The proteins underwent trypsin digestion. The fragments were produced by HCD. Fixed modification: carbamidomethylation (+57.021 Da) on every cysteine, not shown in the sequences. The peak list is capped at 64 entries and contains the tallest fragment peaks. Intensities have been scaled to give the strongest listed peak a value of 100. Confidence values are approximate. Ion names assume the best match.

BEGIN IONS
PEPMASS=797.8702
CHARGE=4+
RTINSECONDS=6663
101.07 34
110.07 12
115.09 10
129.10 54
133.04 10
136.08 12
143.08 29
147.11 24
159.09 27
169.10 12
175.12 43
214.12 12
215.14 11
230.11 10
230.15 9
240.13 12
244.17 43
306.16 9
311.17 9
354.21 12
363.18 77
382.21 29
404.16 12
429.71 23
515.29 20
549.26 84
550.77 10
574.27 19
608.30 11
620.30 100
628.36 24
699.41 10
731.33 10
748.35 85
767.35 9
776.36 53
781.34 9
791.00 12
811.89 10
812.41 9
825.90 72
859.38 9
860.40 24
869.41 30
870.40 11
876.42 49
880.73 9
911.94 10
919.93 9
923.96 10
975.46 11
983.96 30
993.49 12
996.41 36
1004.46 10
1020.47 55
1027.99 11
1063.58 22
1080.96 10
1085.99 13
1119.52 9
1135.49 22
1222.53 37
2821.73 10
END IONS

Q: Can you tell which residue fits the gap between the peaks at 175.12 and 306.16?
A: Between the peaks lies a gap of 131.04, matching methionine (M), for which the residue mass is 131.04.

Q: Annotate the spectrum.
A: 175.12 -> y1 | 306.16 -> y2 | 363.18 -> y3 | 549.26 -> y4 | 620.30 -> y5 | 748.35 -> y6 | 876.42 -> y7 | 1020.47 -> y9 | 1135.49 -> y10 | 1222.53 -> y11 | 404.16 -> b4 | 776.36 -> b14(2+) | 825.90 -> b15(2+) | 869.41 -> b16(2+) | 919.93 -> b17(2+) | 983.96 -> b18(2+) | 880.73 -> b25(3+) | 731.33 -> y6-NH3 | 859.38 -> y7-NH3 | 1085.99 -> y20-H2O(2+) | 767.35 -> b14-H2O(2+) | 860.40 -> b16-H2O(2+) | 975.46 -> b18-NH3(2+) | 214.12 -> NV internal | 230.11 -> TQ internal | 230.15 -> TK internal | 101.07 -> immonium Q | 110.07 -> immonium H | 133.04 -> immonium C(cam) | 159.09 -> immonium W

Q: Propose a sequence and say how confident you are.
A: ACATKPEELSVHNNVSTQSN[Deamidated]GSQQAWGMR
Estimated probability: 98%
Other possibilities: none found